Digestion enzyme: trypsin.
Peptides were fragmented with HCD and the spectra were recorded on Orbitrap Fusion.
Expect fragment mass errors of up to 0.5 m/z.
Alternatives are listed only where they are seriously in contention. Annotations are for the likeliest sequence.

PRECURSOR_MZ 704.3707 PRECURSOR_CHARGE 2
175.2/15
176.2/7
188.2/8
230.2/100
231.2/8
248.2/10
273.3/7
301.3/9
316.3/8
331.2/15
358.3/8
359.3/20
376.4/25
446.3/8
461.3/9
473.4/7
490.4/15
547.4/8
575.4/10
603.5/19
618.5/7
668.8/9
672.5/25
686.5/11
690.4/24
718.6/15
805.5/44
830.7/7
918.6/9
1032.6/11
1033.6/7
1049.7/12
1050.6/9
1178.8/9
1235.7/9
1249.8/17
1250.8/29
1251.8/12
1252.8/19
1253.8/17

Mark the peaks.
376.4 [y1 +K(+229.16)], 490.4 [y2 +N], 603.5 [y3 +L], 718.6 [y4 +D], 1049.7 [y7 +SED], 359.3 [b1 +(+229.16)-E], 446.3 [b2 +S], 575.4 [b3 +E], 690.4 [b4 +D], 805.5 [b5 +D], 918.6 [b6 +L], 1032.6 [b7 +N], 358.3 [y1-H2O], 473.4 [y2-NH3], 672.5 [b4-H2O], 331.2 [a1], 547.4 [a3], 1033.6 [b7+i], 1050.6 [y7+i]

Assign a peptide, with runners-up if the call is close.
- (+229.16)-ESEDDLNK(+229.16) [almost certain, 99%]

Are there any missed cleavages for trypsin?
Missed cleavages: none.

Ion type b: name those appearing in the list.
b1, b2, b3, b4, b5, b6 and b7.